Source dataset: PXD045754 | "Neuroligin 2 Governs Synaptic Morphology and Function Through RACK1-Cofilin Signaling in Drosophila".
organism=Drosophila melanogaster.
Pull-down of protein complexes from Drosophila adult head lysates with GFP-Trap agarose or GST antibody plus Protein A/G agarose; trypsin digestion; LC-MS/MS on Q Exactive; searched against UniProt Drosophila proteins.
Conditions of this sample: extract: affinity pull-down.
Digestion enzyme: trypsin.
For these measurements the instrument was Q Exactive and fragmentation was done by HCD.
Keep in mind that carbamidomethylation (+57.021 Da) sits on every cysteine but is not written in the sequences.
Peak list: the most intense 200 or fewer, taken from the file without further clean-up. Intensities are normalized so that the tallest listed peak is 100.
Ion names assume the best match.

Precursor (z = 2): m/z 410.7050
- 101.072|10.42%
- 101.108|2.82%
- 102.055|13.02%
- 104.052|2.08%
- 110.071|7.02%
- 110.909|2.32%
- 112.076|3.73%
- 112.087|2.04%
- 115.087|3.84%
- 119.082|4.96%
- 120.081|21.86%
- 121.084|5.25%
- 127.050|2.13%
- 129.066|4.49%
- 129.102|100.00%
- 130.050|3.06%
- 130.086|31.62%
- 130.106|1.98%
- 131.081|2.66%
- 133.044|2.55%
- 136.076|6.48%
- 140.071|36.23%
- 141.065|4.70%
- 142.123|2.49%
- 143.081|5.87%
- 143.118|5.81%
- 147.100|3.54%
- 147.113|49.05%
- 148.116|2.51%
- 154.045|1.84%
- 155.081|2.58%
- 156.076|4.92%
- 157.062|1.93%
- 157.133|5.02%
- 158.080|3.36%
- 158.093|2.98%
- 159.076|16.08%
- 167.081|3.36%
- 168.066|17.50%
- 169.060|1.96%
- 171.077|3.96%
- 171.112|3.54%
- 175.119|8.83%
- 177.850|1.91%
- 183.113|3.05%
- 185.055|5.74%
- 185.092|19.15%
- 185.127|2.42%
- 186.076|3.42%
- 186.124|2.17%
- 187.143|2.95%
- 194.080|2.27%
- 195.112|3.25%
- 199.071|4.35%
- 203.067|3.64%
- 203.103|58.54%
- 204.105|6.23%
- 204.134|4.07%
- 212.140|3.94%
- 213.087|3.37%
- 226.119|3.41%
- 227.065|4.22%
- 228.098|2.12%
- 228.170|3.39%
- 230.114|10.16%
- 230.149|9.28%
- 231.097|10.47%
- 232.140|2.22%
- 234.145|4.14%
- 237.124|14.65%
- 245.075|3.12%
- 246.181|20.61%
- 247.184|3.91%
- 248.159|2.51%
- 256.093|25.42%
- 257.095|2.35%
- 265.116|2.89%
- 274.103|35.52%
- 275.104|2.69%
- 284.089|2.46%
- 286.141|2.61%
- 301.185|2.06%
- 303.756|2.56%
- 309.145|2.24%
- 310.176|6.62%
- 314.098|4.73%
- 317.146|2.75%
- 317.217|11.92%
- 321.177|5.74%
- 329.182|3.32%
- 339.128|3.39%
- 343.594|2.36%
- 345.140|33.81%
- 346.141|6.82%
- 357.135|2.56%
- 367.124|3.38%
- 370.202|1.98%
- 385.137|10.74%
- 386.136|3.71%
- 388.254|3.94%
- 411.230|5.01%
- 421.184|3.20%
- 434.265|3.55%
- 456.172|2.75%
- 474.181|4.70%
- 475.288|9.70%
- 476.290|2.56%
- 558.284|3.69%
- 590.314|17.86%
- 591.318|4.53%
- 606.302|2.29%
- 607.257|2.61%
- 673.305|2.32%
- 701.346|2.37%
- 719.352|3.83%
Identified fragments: 147.11 (y1), 246.18 (y2), 317.22 (y3), 388.25 (y4), 475.29 (y5), 590.31 (y6), 719.35 (y7), 231.10 (b2), 129.10 (y1-H2O), 130.09 (y1-NH3), 228.17 (y2-H2O), 701.35 (y7-H2O), 213.09 (b2-H2O), 203.10 (a2), 230.11 (int(SAA)), 256.09 (int(DSA-H2O)), 274.10 (int(DSA)), 329.18 (int(SAAV)), 345.14 (int(DSAA)), 101.11 (immonium K), 102.06 (immonium E), 130.11 (y1-H2O M+1), 148.12 (y1 M+1), 204.11 (a2 M+1), 247.18 (y2 M+1), 257.10 (int(DSA-H2O) M+1), 275.10 (int(DSA) M+1), 346.14 (int(DSAA) M+1), 476.29 (y5 M+1), 591.32 (y6 M+1)
Rank 1: TEDSAAVK, probability 0.99
Modifications: none | Theoretical neutral mass: 819.3974 Da | Mass error: -2.4 ppm | Explained intensity: 53% | Bonds covered: 7 of 7 | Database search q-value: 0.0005 | Measured neutral mass: 819.395 Da | Residues whose order the peaks leave open: none